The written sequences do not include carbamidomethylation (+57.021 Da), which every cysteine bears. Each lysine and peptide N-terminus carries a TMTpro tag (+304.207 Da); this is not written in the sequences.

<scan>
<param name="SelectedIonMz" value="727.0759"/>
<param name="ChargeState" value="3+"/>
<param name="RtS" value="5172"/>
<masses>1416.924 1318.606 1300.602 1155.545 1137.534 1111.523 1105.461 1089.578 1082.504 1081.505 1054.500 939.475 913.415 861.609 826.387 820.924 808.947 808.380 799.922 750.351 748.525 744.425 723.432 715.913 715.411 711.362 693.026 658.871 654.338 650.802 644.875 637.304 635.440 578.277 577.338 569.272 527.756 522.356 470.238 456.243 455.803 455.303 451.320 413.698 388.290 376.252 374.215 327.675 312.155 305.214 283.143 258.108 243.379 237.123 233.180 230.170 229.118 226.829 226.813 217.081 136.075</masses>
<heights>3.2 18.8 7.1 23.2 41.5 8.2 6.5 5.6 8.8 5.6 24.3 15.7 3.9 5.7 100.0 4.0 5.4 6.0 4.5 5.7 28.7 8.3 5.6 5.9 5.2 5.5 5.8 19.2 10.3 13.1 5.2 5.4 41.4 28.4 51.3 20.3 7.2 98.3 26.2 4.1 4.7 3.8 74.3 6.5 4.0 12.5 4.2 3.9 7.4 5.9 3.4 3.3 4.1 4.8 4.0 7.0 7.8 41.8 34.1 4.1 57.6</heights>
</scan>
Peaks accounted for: 451.320 y1, 522.356 y2, 635.440 y3, 748.525 y4, 861.609 y5, 376.252 b1, 654.338 b3, 711.362 b4, 826.387 b5, 939.475 b6, 1054.500 b7, 1155.545 b8, 1318.606 b9, 808.380 b5-H2O, 1137.534 b8-H2O, 1300.602 b9-H2O, 217.081 internal-DT, 229.118 internal-DI, 136.075 immonium Y, 305.214 intact tag
Putative peptide: AYDGDIDTYILLAK 0.99
Molecular formula: C88[13C]14H161N17[15N]4O30
Cleavages seen: 12 of 13
Protein match: Uncharacterized protein (Bd0075, Q6MRK3)
Protein positions: 640-653
Organism: Bdellovibrio bacteriovorus

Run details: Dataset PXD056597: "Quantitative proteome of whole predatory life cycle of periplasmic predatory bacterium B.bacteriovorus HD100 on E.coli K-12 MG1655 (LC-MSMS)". Sample species: Bdellovibrio bacteriovorus HD100. The proteins had been digested by trypsin. MS instrument: Orbitrap Fusion Lumos.